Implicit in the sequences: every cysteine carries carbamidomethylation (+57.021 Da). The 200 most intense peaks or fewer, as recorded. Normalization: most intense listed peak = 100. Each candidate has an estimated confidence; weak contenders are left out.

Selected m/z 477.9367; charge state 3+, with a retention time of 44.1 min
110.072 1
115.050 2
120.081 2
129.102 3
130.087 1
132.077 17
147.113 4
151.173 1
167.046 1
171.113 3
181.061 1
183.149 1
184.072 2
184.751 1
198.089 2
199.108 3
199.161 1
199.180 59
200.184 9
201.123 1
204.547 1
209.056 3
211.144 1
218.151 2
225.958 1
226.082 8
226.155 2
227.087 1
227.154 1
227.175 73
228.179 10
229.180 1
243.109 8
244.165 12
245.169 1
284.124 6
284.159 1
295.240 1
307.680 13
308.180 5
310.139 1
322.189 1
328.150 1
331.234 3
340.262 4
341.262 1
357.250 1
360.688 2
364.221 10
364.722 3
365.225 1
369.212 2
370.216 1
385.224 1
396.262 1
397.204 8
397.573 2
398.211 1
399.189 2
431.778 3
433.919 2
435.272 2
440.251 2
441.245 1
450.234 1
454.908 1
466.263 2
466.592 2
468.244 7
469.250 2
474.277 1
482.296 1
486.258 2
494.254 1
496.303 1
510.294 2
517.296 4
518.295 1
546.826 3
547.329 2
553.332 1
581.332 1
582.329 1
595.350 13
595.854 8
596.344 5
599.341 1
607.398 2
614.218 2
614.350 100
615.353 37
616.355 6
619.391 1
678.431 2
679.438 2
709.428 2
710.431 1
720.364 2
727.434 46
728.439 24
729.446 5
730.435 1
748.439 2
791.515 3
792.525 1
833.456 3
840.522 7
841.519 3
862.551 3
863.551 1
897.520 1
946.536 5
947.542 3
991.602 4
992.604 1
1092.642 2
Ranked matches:
1. NQPTEALAHLLPK | 0.90
Mods: none; Formula: C64H106N18O19; Theoretical neutral mass: 1430.7882 Da; Precursor mass error: +0.1 ppm; From protein: ATP synthase subunit a (ATP6, C7S7B1); Residues whose order the peaks leave open: N1-Q2, H9-L10
Ion assignments:
| m/z | ion |
|---|---|
| 595.350 | y11 2+ |
| 244.165 | y2 |
| 226.082 | b2-NH3 |
| 595.854 | y11 2+ isotope |
| 243.109 | b2 |
| 147.113 | y1 |
| 991.602 | y9 |
| 129.102 | y1-H2O |
| 791.515 | y7 |
| 546.826 | y10 2+ |
| 431.778 | y8 2+ |
| 862.551 | y8 |
| 678.431 | y6 |
| 1092.642 | y10 |
| 547.329 | y10 2+ isotope |
| 226.155 | y2-H2O |
| 607.398 | y5 |
| 679.438 | y6 isotope |
| 110.072 | imm H |
| 357.250 | y3 |
| 992.604 | y9 isotope |
| 130.087 | y1-NH3 |
| 245.169 | y2 isotope |
| 863.551 | y8 isotope |
| 792.525 | y7 isotope |
| 227.087 | b2-NH3 isotope |
| 496.303 | y9 2+ |
| 396.262 | y7 2+ |

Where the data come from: In terms of species, the sample is from Scophthalmus maximus. Proteolytic enzyme: trypsin. Instrument: Q Exactive HF (fragmentation by HCD).